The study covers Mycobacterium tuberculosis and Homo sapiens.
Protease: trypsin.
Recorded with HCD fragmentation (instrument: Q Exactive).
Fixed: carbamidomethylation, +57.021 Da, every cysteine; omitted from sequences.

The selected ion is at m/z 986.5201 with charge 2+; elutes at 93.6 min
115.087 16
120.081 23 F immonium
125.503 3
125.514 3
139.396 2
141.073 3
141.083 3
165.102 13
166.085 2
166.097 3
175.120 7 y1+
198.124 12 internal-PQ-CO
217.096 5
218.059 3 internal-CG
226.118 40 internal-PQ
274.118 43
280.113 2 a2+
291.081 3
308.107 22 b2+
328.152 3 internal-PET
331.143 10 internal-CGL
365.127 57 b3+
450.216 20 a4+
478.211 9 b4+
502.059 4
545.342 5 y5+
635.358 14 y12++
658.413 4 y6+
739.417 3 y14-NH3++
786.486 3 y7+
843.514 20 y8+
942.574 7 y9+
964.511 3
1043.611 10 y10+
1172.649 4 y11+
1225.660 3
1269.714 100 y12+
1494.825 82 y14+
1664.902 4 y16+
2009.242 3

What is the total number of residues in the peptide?
18 amino acid residues.

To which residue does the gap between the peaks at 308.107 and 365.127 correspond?
Gap: 57.020 | Match: glycine (G) | Residue mass: 57.021

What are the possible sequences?
FCGLPQPETVGQLGTVLR (99%)

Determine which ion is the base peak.
m/z 1269.714 is identified as y12+, representing the last 12 residues (PETVGQLGTVLR), charge 1+.